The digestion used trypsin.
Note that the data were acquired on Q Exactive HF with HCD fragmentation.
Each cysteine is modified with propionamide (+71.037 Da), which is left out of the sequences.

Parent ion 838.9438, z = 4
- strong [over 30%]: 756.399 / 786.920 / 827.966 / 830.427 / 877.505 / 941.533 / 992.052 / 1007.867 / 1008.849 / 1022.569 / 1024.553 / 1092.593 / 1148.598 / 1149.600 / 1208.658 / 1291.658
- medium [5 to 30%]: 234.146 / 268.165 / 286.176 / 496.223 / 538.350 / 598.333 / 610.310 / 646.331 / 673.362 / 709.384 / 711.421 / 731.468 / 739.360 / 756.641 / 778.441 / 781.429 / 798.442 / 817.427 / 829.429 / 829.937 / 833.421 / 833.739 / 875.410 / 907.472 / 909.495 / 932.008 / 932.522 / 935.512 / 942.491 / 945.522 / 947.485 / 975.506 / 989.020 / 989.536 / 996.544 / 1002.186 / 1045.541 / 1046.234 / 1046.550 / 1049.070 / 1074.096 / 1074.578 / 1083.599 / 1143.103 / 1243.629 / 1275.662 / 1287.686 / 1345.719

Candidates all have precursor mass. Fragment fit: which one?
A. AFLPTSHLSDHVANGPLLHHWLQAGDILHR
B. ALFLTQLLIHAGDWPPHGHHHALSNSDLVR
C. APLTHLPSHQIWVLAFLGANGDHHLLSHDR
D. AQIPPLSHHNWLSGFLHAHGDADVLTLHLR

A - AFLPTSHLSDHVANGPLLHHWLQAGDILHR.

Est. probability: 99%
Fragment matches:
* 268.165 = int. GPL
* 538.350 = y4+
* 673.362 = y11++
* 781.429 = y7+
* 798.442 = y13++
* 829.429 = y22+++
* 909.495 = y8+
* 932.008 = y16++
* 975.506 = y26+++
* 989.020 = y17++
* 1007.867 = y27+++
* 1022.569 = y9+
* 1024.553 = y18++
* 1045.541 = y28+++
* 1074.096 = y19++
* 1208.658 = y10+
* 1243.629 = y22++
* 1291.658 = y23-NH3++
* 1345.719 = y11+